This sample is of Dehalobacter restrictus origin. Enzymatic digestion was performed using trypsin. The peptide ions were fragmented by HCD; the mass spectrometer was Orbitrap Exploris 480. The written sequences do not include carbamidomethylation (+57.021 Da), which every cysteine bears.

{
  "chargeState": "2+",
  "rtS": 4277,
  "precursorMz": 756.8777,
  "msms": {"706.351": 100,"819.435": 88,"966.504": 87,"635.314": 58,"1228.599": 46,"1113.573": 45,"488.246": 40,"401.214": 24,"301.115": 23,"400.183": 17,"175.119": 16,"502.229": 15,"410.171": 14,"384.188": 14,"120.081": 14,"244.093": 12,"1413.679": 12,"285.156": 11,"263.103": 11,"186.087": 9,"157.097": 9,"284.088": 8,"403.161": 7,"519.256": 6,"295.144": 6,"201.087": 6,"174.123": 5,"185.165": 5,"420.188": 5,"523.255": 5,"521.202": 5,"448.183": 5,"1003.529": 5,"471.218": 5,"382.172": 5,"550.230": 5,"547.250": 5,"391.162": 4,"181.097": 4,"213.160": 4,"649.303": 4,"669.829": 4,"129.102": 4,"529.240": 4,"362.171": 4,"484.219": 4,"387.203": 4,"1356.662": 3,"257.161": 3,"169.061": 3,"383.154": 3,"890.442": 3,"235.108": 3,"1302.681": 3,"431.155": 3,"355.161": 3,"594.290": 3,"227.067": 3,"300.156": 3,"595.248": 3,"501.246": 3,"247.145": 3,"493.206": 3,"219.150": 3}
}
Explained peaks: y1 +R at 175.119, y3 +PE at 401.214, y4 +S at 488.246, y5 +F at 635.314, y6 +A at 706.351, y7 +L at 819.435, y8 +F at 966.504, y9 +F at 1113.573, y10 +D at 1228.599, y11 +Q at 1356.662, y12 +G at 1413.679, b2 +VG at 157.097, b3 +Q at 285.156, b4 +D at 400.183, b5 +F at 547.250, y3-NH3 at 384.188, y4-NH3 at 471.218, y11-H2O++ at 669.829, b4-H2O at 382.172, b4-NH3 at 383.154, b5-H2O at 529.240, a2 at 129.102, a3 at 257.161, a5 at 519.256, internal GQ at 186.087, internal FS at 235.108, internal QD at 244.093, internal DF at 263.103, internal FF at 295.144, internal GQD at 301.115, internal QDF at 391.162, internal DFF at 410.171, internal GQDF at 448.183, internal DFFL at 523.255, F immonium at 120.081
Sequences that fit: {"VGQDFFLAFSPER": "almost certain, 99%"}
Mods: none; Calculated mass: 1511.7409 Da; Share of listed intensity explained: 85%; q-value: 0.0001; Protein: Nucleotide sugar dehydrogenase (GQ588_13375, A0A857DMD6); Residues: 166-178; Species: Dehalobacter restrictus; Stretches of unproven order: P11-E12